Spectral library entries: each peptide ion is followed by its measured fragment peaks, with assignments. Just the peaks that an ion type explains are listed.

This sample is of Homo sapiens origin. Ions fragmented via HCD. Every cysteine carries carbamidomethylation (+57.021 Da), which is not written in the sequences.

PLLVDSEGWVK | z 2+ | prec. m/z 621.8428
1145.626, int 184 <y(10)>
1032.541, int 600 <y(9)>
1014.522, int 16 <y(9)-18>
997.505, int 13 <b(9)>
969.509, int 23 <a(9)>
919.457, int 430 <y(8)>
901.448, int 15 <y(8)-18>
820.388, int 314 <y(7)>
811.422, int 21 <b(8)>
802.377, int 15 <y(7)-18>
705.360, int 150 <y(6)>
618.327, int 35 <y(5)>
538.327, int 26 <b(5)>
489.284, int 121 <y(4)>
460.184, int 18 <int SEGW>
432.262, int 40 <y(3)>
423.298, int 38 <b(4)>
395.303, int 32 <a(4)>
389.132, int 20 <int DSEG>
373.153, int 13 <int EGW>
324.230, int 256 <b(3)>
246.182, int 70 <y(2)>
244.109, int 32 <int GW>
227.177, int 46 <int LL>
213.161, int 48 <int LV>
211.145, int 835 <b(2)>
199.182, int 63 <int LL-28>
187.072, int 13 <int EG>
185.166, int 64 <int LV-28>
183.150, int 999 <a(2)>
159.092, int 76 <imm. W>
147.113, int 94 <y(1)>
130.087, int 62 <y(1)-17>
129.103, int 50 <y(1)-18>
102.056, int 15 <imm. E>
Conf.: 0.99

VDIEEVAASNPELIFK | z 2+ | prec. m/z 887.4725
1317.717, int 87 <y(12)>
1188.657, int 253 <y(11)>
1089.600, int 999 <y(10)>
1019.565, int 682 <y(9) 13C>
1018.563, int 635 <y(9)>
948.528, int 564 <y(8) 13C>
947.525, int 549 <y(8)>
860.493, int 346 <y(7)>
746.444, int 599 <y(6)>
685.340, int 183 <b(6)>
586.277, int 623 <b(5)>
520.351, int 183 <y(4)>
487.207, int 507 <int DIEE>
457.233, int 307 <b(4)>
407.266, int 278 <y(3)>
372.179, int 251 <int IEE>
358.163, int 629 <int DIE>
340.190, int 255 <int PEL>
340.154, int 295 <int DIE-18>
328.189, int 303 <b(3)>
294.183, int 775 <y(2)>
215.104, int 277 <b(2)>
147.114, int 364 <y(1)>
130.087, int 233 <y(1)-17>
129.103, int 294 <y(1)-18>
120.082, int 382 <imm. F>
102.057, int 134 <imm. E>
Conf.: 0.99

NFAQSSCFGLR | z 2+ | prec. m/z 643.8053
1025.490, int 511 <y(9)>
954.451, int 404 <y(8)>
937.430, int 99 <y(8)-17>
936.439, int 53 <y(8)-18>
826.392, int 527 <y(7)>
808.377, int 36 <y(7)-18>
739.359, int 191 <y(6)>
492.296, int 72 <y(4)>
468.724, int 54 <y(8)-18(2+)>
345.227, int 137 <y(3)>
333.158, int 334 <b(3)>
316.130, int 115 <b(3)-17>
315.146, int 84 <b(3)-18>
288.205, int 50 <y(2)>
262.120, int 558 <b(2)>
245.094, int 148 <b(2)-17>
234.125, int 999 <a(2)>
200.104, int 74 <int AQ>
175.120, int 178 <y(1)>
158.093, int 41 <y(1)-17>
133.044, int 112 <imm. C(cam)>
120.082, int 507 <imm. F>
101.072, int 79 <imm. Q>
Conf.: 0.99

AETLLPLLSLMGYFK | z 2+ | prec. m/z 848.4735
1281.735, int 37 <y(11)>
1168.643, int 999 <y(10)>
958.500, int 78 <y(8)>
845.419, int 51 <y(7)>
758.392, int 33 <y(6)>
645.302, int 39 <y(5)>
528.304, int 32 <b(5)>
514.264, int 87 <y(4)>
510.292, int 48 <b(5)-18>
500.305, int 100 <a(5)>
415.219, int 180 <b(4)>
411.260, int 22 <int PLLS>
397.209, int 238 <b(4)-18>
387.225, int 50 <a(4)>
324.226, int 42 <int LLP>
302.134, int 235 <b(3)>
284.124, int 176 <b(3)-18>
215.139, int 81 <int TL>
211.145, int 23 <int LP>
201.087, int 111 <b(2)>
187.144, int 32 <int TL-28>
173.091, int 24 <a(2)>
Conf.: 0.99